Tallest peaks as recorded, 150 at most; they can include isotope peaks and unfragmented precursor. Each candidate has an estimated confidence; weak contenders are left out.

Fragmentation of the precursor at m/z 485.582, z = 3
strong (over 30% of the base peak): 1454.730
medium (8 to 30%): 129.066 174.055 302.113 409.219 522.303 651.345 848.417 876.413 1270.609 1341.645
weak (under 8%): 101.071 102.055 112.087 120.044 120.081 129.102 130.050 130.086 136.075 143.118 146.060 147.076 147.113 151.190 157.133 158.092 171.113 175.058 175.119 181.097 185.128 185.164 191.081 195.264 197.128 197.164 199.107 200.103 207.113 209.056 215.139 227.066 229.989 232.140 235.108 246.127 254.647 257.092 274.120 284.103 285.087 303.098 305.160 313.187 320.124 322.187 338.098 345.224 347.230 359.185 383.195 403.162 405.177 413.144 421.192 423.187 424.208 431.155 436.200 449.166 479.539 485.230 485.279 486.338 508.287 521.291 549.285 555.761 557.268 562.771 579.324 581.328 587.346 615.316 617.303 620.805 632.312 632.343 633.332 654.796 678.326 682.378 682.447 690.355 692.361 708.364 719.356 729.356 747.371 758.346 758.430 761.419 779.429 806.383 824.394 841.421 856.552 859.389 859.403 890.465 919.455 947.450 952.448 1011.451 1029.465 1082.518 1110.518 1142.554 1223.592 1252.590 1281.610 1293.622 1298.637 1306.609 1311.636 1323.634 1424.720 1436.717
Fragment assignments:
ion	m/z
Q immonium	101.071
R-NH3 immonium	112.087
Y immonium	136.075
a2	157.133
y1-NH3	158.092
y1	175.119
b2	185.128
y2	232.140
y4++	254.647
b3	313.187
y3	345.224
y11+++	424.208
y4	508.287
y10-H2O++	562.771
y5	579.324
a8	848.417
b8-NH3	859.389
b8	876.413
a9	919.455
b9	947.450
y9-H2O	1011.451
y9	1029.465
a10	1082.518
b10	1110.518
y10	1142.554
b11	1223.592
y11-H2O	1252.590
y11	1270.609
y12-H2O	1323.634
y12	1341.645
precursor	1454.730
Proposed sequence: IAQIPVSEAYLGR, carrying a calcium ion in place of two protons (+37.947 Da) at an undetermined site [strong]
Precursor neutral mass: 1453.724 Da

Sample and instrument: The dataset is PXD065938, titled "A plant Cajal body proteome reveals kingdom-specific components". This sample is of Nicotiana benthamiana origin. Sample conditions: material: leaf nuclear fractions and isolated Cajal bodies; extract: fluorescence-activated sorted nuclei and particles, crosslink reversed; method: label-free, Orbitrap Exploris 480, top20 HCD; pooled peak list. The enzyme used for digestion was trypsin. Fragment peaks have been charge-reduced to 1+ wherever their charge could be determined.